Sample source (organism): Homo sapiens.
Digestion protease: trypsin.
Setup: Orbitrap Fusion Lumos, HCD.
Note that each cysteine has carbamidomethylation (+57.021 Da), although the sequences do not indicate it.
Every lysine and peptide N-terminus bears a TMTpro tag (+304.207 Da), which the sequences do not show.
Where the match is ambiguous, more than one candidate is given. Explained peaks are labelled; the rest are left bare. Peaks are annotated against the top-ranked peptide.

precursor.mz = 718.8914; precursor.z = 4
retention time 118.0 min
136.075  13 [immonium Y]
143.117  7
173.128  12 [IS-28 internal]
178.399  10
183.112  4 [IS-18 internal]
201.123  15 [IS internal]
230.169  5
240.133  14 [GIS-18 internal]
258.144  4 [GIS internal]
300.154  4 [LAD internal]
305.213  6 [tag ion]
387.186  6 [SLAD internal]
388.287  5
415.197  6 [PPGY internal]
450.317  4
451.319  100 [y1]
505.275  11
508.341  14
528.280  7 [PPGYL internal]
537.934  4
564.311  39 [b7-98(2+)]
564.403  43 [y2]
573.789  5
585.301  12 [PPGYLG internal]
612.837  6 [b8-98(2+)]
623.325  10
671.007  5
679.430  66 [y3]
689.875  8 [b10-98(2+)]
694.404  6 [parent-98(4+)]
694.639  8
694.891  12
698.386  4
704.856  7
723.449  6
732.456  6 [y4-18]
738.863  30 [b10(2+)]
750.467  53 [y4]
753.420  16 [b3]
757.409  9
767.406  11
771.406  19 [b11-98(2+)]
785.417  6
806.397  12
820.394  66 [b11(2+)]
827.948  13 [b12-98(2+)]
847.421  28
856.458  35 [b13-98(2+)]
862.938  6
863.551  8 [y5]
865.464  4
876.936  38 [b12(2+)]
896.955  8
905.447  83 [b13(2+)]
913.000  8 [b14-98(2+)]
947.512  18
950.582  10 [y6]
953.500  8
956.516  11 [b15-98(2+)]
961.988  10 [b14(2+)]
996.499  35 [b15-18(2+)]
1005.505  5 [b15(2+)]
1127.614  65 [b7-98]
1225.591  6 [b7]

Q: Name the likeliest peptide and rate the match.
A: YREPPPT(ph)PPGYLGISLADLK
Estimated probability: 0.99

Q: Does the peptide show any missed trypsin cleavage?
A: It contains 1, located after R2.

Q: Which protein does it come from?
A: Rap guanine nucleotide exchange factor 6 (RAPGEF6, Q8TEU7), residues 1501 to 1520.

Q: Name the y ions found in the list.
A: y1, y2, y3, y4, y5 and y6.

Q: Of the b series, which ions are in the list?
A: b3, b7, b10, b11, b12, b13, b14 and b15.